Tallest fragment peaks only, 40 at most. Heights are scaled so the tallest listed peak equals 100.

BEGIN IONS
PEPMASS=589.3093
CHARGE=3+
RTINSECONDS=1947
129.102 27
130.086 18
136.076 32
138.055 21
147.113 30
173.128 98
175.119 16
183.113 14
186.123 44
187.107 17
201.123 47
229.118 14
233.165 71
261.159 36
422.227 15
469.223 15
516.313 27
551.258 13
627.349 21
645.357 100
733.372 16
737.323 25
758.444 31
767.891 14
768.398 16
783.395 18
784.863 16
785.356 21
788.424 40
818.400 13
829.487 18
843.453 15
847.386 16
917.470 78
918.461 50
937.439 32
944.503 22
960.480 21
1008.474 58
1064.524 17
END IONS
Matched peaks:
147.113 → y1
516.313 → y4
645.357 → y5
758.444 → y6
829.487 → y7
944.503 → y8
783.395 → y14++
201.123 → b2
937.439 → b9
469.223 → b9++
1008.474 → b10
129.102 → y1-H2O
130.086 → y1-NH3
627.349 → y5-H2O
183.113 → b2-H2O
173.128 → a2
Peptide candidates:
  SLGLHNEADAIEQQIK, highly likely
Mods: none
Precursor error: +3.1 ppm
Bond coverage: 7 of 15
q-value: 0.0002
Neutral mass: 1764.906 Da

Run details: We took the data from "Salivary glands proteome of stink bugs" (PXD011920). Salivary glands of four mature females per species dissected, sonicated in extraction buffer, centrifuged; reduced, alkylated, 2D Clean-Up Kit, in-solution trypsin digestion; nanoLC-ESI Q Exactive Plus, positive mode. Experimental condition: material: salivary glands (mature females); extract: soluble protein, trypsin digest. Proteins were subjected to digestion with trypsin. MS used: Q Exactive Plus.